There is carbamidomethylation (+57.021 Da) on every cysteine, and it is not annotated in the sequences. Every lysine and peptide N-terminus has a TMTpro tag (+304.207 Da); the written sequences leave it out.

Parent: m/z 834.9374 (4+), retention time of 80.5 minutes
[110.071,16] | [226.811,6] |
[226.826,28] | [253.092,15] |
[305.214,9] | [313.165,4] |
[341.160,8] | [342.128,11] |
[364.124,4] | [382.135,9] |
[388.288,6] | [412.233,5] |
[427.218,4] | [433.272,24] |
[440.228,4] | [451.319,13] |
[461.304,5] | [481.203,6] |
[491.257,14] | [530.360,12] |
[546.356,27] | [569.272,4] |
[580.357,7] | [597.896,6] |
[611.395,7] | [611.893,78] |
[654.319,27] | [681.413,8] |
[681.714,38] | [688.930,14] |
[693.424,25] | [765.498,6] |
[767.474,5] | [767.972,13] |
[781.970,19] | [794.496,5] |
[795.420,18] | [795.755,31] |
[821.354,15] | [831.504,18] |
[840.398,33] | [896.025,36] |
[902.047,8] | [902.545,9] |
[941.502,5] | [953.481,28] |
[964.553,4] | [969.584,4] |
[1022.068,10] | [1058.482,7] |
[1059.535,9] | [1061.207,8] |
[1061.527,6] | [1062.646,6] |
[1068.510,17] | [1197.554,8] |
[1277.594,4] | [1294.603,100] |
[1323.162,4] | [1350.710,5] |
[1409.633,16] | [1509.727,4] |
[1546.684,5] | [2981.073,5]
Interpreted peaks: 110.071 imm. H, 253.092 internal HD, 305.214 whole tag, 341.160 internal PGW, 342.128 internal DPE, 364.124 internal EHD-H2O, 382.135 internal EHD, 433.272 b1, 440.228 internal PGWV, 481.203 internal VEHD, 491.257 y4, 530.360 internal PK, 546.356 b2, 569.272 internal PGWVE, 611.893 b5 2+, 654.319 y5, 681.714 b12 3+, 688.930 b7 2+, 693.424 b3, 781.970 b8 2+, 795.420 b15 3+, 795.755 b15 3+ 13C, 831.504 b9 2+, 840.398 y6, 896.025 b10 2+, 953.481 y7, 964.553 b11 2+, 969.584 internal PKPGWV, 1022.068 b12 2+, 1068.510 y8, 1197.554 y9, 1294.603 y10, 1409.633 y11, 1546.684 y12
First choice: QIFPKPGWVEHDPEDIWYSTQR (prob. 99%)
Mods: only the fixed ones | Elemental formula: C143[13C]14H228N34[15N]4O42 | Calculated mass: 3335.7224 Da | Precursor mass error: -0.6 ppm | Share of listed intensity explained: 76% | Backbone bonds with an ion: 16 of 21 | Precursor neutral mass: 3335.720 Da

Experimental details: This sample is of Bdellovibrio bacteriovorus HD100 origin. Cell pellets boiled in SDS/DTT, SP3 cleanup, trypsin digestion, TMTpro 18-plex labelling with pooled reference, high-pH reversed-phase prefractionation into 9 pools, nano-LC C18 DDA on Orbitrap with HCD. Recorded for this sample: strain: HD100 and K-12 MG1655; material: cell pellet; genotype: wild type; medium: Ca/HEPES buffer. Peptides were generated by digestion with trypsin. The instrument used was Orbitrap Fusion Lumos.